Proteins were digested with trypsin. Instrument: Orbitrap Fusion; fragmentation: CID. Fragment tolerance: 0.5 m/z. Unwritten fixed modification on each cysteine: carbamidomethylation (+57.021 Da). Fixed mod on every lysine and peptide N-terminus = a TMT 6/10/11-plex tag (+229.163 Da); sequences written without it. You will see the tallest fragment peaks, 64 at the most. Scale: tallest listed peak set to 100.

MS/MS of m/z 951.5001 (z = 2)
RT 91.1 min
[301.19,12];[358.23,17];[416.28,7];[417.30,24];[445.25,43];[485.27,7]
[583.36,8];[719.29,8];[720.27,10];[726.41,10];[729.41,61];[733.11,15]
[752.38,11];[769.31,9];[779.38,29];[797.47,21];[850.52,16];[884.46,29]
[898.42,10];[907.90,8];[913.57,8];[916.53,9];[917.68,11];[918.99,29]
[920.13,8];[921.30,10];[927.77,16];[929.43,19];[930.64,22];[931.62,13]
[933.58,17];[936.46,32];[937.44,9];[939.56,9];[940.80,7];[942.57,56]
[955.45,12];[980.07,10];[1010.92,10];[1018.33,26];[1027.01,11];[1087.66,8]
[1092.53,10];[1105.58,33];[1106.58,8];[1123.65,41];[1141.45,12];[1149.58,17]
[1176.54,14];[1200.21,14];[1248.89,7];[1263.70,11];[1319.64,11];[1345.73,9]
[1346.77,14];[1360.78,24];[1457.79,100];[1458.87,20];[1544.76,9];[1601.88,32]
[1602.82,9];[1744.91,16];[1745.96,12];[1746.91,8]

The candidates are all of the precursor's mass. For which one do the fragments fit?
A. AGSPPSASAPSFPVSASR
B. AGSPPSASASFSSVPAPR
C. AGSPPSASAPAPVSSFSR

Pick C, AGSPPSASAPAPVSSFSR. Per candidate, the matched b and y ions number 17 for A, 16 for B and 21 for C.

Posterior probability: 0.99
Identified fragments: 583.36 y5, 850.52 y8, 1105.58 y11, 1176.54 y12, 1263.70 y13, 1360.78 y14, 1457.79 y15, 729.41 y15++, 1544.76 y16, 1601.88 y17, 301.19 b1, 358.23 b2, 445.25 b3, 726.41 b6, 797.47 b7, 884.46 b8, 955.45 b9, 1123.65 b11, 1319.64 b13, 929.43 y9-H2O, 1087.66 y11-H2O, 417.30 a3, 779.38 y7 or b7-H2O, 942.57 parent-H2O++, 1458.87 y15 isotope, 1602.82 y17 isotope